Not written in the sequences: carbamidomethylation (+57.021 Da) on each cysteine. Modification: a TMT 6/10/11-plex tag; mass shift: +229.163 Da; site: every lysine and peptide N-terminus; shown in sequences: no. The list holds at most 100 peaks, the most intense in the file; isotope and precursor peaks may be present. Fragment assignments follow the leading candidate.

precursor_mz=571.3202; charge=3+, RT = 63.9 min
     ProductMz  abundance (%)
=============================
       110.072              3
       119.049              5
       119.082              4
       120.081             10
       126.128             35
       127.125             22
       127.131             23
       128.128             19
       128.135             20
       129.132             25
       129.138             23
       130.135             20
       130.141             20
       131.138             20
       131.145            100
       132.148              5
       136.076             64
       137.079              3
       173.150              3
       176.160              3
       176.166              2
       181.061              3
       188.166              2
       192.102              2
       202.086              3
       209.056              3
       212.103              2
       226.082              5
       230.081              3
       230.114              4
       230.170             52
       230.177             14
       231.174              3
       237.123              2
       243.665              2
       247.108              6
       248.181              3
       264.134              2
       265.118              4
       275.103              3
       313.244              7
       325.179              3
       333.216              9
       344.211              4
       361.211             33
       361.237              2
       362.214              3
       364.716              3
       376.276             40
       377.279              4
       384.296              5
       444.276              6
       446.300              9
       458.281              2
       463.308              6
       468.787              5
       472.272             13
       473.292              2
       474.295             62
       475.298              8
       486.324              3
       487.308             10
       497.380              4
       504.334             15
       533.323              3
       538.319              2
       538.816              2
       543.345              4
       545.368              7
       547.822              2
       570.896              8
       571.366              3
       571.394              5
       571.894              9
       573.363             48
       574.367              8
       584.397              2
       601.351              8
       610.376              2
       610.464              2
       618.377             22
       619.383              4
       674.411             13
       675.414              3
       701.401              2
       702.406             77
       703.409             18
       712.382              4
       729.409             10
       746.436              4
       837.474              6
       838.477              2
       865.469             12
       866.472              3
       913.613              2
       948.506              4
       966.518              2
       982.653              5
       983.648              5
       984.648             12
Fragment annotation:
126.13	reporter ion
127.13	reporter ion
127.13	reporter ion
128.13	reporter ion
128.14	reporter ion
129.13	reporter ion
129.14	reporter ion
130.14	reporter ion
130.14	reporter ion
131.14	reporter ion
131.15	reporter ion
132.15	reporter ion isotope
136.08	immonium Y
137.08	immonium Y isotope
212.10	internal TQ-H2O
230.11	internal TQ
230.17	whole tag
231.17	whole tag isotope
237.12	internal YT-CO
247.11	internal YT-H2O
265.12	internal YT
333.22	a1
361.21	b1
362.21	b1 isotope
376.28	y1
377.28	y1 isotope
446.30	a2
474.30	b2
475.30	b2 isotope
486.32	y2-H2O
487.31	y2-NH3
504.33	y2
545.37	a3
573.36	b3
574.37	b3 isotope
601.35	y3-NH3
618.38	y3
619.38	y3 isotope
674.41	a4
675.41	a4 isotope
702.41	b4
703.41	b4 isotope
729.41	y4-NH3
746.44	y4
837.47	a5
838.48	a5 isotope
865.47	b5
866.47	b5 isotope
948.51	b6-H2O
966.52	b6
Ranking:
* MLVEYTQNQK [99%]
Molecular formula: C70[13C]8H128N16[15N]2O22S
Protein match: Regulation of nuclear pre-mRNA domain-containing protein 1B (RPRD1B, Q9NQG5)
Protein positions: 257-266
Taxon: Homo sapiens
Precursor neutral mass: 1710.939 Da
Residues the ladder does not order: none

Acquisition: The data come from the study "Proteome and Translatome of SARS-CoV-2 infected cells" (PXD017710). Origin (species): Homo sapiens. The protease here was trypsin. Instrument: Q Exactive HF, HCD.